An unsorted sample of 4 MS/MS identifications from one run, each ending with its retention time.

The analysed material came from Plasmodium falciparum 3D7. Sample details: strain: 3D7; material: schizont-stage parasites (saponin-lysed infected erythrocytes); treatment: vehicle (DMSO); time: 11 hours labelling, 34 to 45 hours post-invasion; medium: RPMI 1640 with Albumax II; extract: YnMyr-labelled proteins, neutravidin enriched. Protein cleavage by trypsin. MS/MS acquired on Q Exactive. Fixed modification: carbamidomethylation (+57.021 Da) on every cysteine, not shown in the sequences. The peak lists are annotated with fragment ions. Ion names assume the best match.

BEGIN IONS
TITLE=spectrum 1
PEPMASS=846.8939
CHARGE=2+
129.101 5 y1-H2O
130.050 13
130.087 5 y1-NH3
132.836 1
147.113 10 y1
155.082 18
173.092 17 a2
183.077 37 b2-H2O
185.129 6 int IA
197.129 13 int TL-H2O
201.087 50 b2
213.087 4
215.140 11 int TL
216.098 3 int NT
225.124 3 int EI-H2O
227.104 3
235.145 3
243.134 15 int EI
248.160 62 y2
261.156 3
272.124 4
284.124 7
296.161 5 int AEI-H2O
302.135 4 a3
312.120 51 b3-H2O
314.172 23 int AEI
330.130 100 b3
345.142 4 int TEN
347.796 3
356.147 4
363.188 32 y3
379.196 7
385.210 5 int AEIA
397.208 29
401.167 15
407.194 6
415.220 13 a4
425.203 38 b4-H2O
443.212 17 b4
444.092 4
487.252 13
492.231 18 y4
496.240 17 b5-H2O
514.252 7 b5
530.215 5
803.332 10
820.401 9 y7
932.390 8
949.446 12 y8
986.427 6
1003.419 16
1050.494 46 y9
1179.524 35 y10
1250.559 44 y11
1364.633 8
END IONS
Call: EAEIAETENTLEN[Deamidated]TK (99%)
tR = 39.7 min

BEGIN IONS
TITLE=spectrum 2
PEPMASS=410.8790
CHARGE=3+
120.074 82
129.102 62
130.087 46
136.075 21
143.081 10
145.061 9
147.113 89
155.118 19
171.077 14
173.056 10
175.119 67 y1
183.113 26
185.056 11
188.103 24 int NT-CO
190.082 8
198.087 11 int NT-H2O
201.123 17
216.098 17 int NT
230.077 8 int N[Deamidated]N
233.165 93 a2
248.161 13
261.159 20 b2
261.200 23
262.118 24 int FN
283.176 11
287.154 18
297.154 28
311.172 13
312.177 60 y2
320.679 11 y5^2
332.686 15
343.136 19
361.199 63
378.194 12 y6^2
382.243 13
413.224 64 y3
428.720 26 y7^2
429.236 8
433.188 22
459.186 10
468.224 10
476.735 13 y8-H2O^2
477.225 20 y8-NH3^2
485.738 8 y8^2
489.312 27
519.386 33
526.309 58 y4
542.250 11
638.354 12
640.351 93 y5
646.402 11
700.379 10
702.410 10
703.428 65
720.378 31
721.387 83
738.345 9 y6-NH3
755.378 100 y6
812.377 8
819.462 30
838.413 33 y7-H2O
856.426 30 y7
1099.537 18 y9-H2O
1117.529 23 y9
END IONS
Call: IFNTN[Deamidated]NLTHR (99%)
tR = 30.8 min

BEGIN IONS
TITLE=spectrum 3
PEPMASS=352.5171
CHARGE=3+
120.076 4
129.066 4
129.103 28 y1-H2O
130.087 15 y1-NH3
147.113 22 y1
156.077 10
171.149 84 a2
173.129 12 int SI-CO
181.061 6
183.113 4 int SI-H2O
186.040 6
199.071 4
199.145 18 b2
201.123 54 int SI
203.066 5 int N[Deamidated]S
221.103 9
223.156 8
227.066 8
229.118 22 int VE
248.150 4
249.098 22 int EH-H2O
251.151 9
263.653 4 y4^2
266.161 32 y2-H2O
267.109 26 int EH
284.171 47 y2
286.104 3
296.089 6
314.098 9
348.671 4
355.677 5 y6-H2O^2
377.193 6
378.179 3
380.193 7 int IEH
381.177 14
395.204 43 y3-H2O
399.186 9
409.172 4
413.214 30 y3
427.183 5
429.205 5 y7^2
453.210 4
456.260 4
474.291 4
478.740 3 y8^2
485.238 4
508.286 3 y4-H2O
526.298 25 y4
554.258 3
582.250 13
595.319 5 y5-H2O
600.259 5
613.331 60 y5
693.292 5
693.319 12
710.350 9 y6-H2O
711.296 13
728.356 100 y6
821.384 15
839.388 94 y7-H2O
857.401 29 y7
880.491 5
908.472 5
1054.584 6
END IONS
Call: VVEN[Deamidated]SIEHK (99%)
tR = 16.5 min

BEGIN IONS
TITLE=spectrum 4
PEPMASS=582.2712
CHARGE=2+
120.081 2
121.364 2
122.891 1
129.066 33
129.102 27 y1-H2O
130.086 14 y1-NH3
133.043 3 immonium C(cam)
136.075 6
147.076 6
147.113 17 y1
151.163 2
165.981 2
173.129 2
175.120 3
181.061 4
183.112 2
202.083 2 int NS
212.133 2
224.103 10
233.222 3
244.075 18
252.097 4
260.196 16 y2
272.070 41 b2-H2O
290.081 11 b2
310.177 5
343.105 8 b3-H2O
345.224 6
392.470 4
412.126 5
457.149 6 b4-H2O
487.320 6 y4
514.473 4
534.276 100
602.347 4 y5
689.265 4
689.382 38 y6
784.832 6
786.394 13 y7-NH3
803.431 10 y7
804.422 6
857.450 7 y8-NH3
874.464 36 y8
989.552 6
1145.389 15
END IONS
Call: ECANSN[Deamidated]NILK (95%)
tR = 27.3 min